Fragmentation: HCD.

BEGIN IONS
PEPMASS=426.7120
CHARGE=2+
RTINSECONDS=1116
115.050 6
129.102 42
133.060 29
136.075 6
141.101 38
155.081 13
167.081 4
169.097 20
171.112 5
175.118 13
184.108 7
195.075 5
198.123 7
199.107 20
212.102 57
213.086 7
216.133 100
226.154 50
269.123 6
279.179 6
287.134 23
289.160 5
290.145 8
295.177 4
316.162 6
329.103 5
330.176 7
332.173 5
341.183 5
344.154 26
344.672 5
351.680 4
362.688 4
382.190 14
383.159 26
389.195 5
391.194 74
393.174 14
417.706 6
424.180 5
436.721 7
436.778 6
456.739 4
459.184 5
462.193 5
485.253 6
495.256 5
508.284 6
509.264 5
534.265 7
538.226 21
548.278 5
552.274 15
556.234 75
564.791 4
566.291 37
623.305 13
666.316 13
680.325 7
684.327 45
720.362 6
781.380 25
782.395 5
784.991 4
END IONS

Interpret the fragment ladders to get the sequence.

The neutral mass calculated from the precursor m/z 426.7120 and charge 2+ is 851.409 Da.

The y ions, taken from the C-terminus, build up from water plus a proton (19.018):
y 133.060: +114.042 = possibly N, or G + G
y 287.134: +154.074 = perhaps G + P (order unknown)
y 344.154: +57.020 = G
y 459.184: +115.030 = D
y 556.234: +97.050 = P
y 684.327: +128.093 = K
y 781.380: +97.053 = P
Subtracting the last y ion from MH+: 71.04 = A

b ladder, read from the N-terminal end, beginning with a proton (1.007):
b2 169.097: +168.090 = perhaps A + P (order unknown)
b 509.264: +340.167 = a stretch of undetermined residues
b 566.291: +57.027 = G
b 720.362: +154.071 = perhaps G + P (order unknown)
(MH+ - H2O) less the final b ion: 114.04 = possibly N, or G + G

Sequence with mass gaps: APKPDG[154.071][114.042].

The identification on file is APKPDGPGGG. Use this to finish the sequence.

PG weighs 154.074, for the gap of 154.071.
GG weighs 114.043, for the gap of 114.042.
Peptide mass: 851.414 Da (calculated).

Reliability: firm, 99%
Peak annotations:
| m/z | ion |
|---|---|
| 115.050 | y2-18 |
| 133.060 | y2 |
| 141.101 | a2 |
| 155.081 | int(GP) |
| 169.097 | b2 |
| 212.102 | int(GPG) |
| 213.086 | int(PD) |
| 226.154 | int(PK) |
| 269.123 | y4-18 |
| 279.179 | b3-18 |
| 287.134 | y4 |
| 332.173 | b7^2+ |
| 344.154 | y5 |
| 351.680 | b8-18^2+ |
| 382.190 | y9-18^2+ |
| 389.195 | b9^2+ |
| 391.194 | y9^2+ |
| 417.706 | parent-18^2+ |
| 424.180 | int(PDGPG) |
| 459.184 | y6 |
| 495.256 | int(PKPDG) |
| 509.264 | b5 |
| 538.226 | y7-18 |
| 548.278 | b6-18 |
| 556.234 | y7 |
| 566.291 | b6 |
| 666.316 | y8-18 |
| 684.327 | y8 |
| 720.362 | b8 |
| 781.380 | y9 |